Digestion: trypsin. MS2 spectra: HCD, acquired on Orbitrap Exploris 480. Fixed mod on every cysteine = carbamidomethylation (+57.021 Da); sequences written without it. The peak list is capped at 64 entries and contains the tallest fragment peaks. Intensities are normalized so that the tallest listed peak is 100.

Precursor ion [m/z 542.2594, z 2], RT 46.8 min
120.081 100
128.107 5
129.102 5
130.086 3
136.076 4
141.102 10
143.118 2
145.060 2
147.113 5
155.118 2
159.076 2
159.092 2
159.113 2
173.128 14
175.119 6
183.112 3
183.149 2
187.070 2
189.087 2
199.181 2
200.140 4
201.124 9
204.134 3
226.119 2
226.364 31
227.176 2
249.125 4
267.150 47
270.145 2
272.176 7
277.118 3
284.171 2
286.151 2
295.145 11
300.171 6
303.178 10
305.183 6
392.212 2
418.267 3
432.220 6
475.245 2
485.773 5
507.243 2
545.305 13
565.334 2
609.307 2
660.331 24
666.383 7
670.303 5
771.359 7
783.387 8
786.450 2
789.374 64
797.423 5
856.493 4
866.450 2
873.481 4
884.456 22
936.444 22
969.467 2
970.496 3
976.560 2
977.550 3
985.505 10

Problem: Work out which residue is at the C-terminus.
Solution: Arginine (R)

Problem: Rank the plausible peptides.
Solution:
- FFEDLEQR, 99%

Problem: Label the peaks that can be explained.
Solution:
  120.081 F immonium
  175.119 y1
  249.125 int. FE-CO
  267.150 a2
  277.118 int. FE
  286.151 y2-NH3
  295.145 b2
  303.178 y2
  432.220 y3
  545.305 y4
  660.331 y5
  771.359 y6-H2O
  789.374 y6
  936.444 y7
Likely interfering peptide: VTSMTFLTGK, charge 2, m/z 542.79; its peaks: y1 147.113, b2 201.124, y2 204.134, y3 305.183, y4 418.267, y5 565.334, y6 666.383, y7 797.423, y8 884.456, y9 985.505